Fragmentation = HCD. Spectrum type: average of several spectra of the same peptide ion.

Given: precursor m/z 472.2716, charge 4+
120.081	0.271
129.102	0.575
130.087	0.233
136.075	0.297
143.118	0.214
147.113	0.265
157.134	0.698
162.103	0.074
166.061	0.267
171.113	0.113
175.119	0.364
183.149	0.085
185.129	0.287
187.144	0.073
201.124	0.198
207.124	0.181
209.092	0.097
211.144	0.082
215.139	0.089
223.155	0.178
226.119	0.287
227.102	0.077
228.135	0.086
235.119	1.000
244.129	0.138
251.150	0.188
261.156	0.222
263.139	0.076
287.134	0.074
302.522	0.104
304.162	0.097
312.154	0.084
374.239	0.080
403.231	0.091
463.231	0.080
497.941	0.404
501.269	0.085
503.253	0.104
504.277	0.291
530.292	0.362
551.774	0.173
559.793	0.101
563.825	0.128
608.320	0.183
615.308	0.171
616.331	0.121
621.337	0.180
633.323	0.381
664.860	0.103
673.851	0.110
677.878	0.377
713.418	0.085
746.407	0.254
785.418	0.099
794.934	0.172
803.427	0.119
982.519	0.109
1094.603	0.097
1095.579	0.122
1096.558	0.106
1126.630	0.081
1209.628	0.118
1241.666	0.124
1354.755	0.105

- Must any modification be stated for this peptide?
  None.

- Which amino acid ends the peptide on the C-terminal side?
  Lysine (K).

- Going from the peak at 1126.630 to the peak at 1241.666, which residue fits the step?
  The spacing of 115.036 matches aspartate (D), whose residue mass is 115.027.

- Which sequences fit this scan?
  IALPHLDAWRPEILNK (0.99)

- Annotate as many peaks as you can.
  157.134 = a2+; 129.102 = y1-H2O+; 497.941 = y12+++; 677.878 = y11++; 530.292 = y13+++; 185.129 = b2+; 147.113 = y1+; 746.407 = y12++; 130.087 = y1-NH3+; 261.156 = y2+; 621.337 = y10++; 794.934 = y13++; 244.129 = y2-NH3+; 563.825 = y9++; 1241.666 = y10+; 1354.755 = y11+; 713.418 = y6+; 1126.630 = y9+; 463.231 = int. PHLD; 374.239 = y3+

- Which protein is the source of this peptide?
  Intermembrane phospholipid transporter YhdP (yhdP, P46474), residues 28 to 43.

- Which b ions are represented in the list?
  b2.

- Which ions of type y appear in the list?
  y1, y2, y3, y6, y9, y10, y11, y12 and y13.